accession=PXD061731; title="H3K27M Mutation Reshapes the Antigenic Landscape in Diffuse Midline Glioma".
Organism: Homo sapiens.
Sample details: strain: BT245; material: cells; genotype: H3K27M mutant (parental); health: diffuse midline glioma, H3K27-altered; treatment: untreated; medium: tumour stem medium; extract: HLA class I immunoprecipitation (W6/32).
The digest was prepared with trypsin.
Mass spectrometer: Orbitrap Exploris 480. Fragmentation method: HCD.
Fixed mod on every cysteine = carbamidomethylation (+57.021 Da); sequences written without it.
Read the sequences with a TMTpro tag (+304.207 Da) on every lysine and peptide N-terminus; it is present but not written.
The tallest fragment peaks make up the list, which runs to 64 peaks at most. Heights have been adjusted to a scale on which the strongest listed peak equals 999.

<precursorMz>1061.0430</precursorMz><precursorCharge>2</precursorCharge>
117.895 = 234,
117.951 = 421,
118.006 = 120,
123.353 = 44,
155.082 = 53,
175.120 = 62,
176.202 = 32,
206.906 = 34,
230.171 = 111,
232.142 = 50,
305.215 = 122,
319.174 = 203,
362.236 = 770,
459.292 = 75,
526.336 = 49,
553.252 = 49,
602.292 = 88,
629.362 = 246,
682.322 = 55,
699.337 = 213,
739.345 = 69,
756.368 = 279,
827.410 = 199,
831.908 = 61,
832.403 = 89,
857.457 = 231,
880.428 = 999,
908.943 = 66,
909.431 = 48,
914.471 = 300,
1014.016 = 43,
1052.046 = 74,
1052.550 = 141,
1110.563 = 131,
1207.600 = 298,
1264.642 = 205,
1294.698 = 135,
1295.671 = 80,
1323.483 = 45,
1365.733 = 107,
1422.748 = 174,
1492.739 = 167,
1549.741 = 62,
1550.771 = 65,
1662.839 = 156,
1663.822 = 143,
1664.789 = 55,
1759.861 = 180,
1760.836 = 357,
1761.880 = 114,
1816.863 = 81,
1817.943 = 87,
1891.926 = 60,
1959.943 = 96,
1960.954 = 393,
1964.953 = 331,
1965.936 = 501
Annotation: y_19²⁺ 880.428, b_1 362.236, y_19 iso1 1760.836, b_7 914.471, y_13 1207.600, y_8 756.368, b_4 629.362, b_6 857.457, y_7 699.337, y_14 1264.642, y_3 319.174, y_9 827.410, y_19 1759.861, b_13 1422.748, y_16 1492.739, y_18 1662.839, y_18 iso1 1663.822, p-NH3²⁺ 1052.550, b_11 1294.698, y_12 1110.563, intact tag 305.215, b_12 1365.733, y_18²⁺ iso1 832.403, y_6 602.292, b_2 459.292, p-H2O²⁺ 1052.046, y_8-NH3 739.345, y_17 1549.741, y_1 175.120, y_18²⁺ 831.908, y_7-NH3 682.322, GP internal 155.082, y_2 232.142, PP[Oxidation]GPMG internal 553.252
First choice: GPP[Oxidation]GPMGPP[Oxidation]GLAGPPGESGR [leaning]
Observed mass: 2120.071 Da